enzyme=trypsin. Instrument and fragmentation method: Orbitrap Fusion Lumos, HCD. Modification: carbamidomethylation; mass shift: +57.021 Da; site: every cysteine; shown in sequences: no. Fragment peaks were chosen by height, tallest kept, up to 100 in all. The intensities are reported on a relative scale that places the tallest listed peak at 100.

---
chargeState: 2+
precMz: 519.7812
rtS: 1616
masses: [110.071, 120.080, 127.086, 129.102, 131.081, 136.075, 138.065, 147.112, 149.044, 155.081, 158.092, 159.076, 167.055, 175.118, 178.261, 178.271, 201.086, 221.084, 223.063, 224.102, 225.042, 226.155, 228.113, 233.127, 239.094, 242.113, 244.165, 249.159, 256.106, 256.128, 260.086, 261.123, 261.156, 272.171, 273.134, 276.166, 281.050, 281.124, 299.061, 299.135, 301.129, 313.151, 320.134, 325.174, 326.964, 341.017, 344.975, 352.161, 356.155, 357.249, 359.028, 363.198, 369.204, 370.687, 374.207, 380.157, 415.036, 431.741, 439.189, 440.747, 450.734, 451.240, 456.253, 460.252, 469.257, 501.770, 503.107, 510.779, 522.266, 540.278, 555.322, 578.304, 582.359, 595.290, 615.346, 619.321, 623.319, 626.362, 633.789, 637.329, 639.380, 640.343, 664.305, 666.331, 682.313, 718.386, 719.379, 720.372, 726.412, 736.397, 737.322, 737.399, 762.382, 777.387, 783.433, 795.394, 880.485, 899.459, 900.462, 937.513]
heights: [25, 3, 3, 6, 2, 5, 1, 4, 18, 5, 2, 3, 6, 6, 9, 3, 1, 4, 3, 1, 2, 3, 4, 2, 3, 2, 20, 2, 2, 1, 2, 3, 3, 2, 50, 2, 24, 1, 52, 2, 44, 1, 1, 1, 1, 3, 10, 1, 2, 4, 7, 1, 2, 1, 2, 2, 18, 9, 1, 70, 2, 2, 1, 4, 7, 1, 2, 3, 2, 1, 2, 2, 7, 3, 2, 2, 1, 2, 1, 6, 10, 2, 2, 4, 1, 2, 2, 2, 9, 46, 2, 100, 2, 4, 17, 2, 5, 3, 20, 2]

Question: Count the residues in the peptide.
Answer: It has 12 residues.

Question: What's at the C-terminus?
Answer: Lysine, i.e. K.

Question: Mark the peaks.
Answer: y1 +K (147.112), y2 +P (244.165), y3 +L (357.249), y6 +PGA (582.359), y7 +G (639.380), y8 +S (726.412), y9 +G (783.433), y10 +P (880.485), y10²⁺ (440.747), y11 +G (937.513), y11²⁺ (469.257), b2 +TG (159.076), b3 +P (256.128), b4 +G (313.151), b9 (682.313), b10 +L (795.394), y1-H2O (129.102), y2-H2O (226.155), y10-H2O²⁺ (431.741), y11-H2O²⁺ (460.252), b6-H2O (439.189), b9-H2O (664.305), b10-H2O (777.387), a2 (131.081), p-H2O²⁺ (510.779), PGS-H2O internal (224.102), PGS internal (242.113), GPGS internal (299.135)

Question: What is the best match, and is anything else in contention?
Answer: TGPGSGPGALPK
Chance of being right: 99%

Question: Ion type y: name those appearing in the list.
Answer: y1, y2, y3, y6, y7, y8, y9, y10 and y11.